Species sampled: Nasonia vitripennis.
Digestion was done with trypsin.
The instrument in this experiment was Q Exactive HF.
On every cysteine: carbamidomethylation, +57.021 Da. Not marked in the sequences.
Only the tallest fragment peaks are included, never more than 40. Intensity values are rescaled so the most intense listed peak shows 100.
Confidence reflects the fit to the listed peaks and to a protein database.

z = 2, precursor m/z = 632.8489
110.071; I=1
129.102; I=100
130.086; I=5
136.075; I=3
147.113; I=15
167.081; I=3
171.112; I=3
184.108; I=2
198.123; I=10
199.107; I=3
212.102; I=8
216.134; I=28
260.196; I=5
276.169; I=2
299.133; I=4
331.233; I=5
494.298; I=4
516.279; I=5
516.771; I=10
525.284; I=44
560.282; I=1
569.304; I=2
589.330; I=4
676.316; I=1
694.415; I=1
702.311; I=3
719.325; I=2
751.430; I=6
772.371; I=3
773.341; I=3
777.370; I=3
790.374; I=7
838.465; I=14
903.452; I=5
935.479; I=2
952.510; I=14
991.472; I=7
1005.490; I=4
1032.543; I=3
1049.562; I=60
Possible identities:
1. SKPNSGSLYAIK 0.99
Modified residues: none; Molecular formula: C56H93N15O18; Error: +0.7 ppm; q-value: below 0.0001; Protein: Regucalcin (100113493, A0A7M7R298); Position in protein: 282-293; Stretches of unproven order: S7-L8
Assignments:
  129.102 y1-H2O
  130.086 y1-NH3
  136.075 imm(Y)
  147.113 y1
  184.108 internal-PN-CO
  198.123 b2-H2O
  199.107 b2-NH3
  212.102 internal-PN
  216.134 b2
  260.196 y2
  299.133 internal-PNS
  331.233 y3
  494.298 y4
  516.279 y10-H2O++
  516.771 y10-NH3++
  525.284 y10++
  589.330 y11++
  694.415 y6
  751.430 y7
  838.465 y8
  935.479 y9-NH3
  952.510 y9
  1005.490 b10
  1032.543 y10-NH3
  1049.562 y10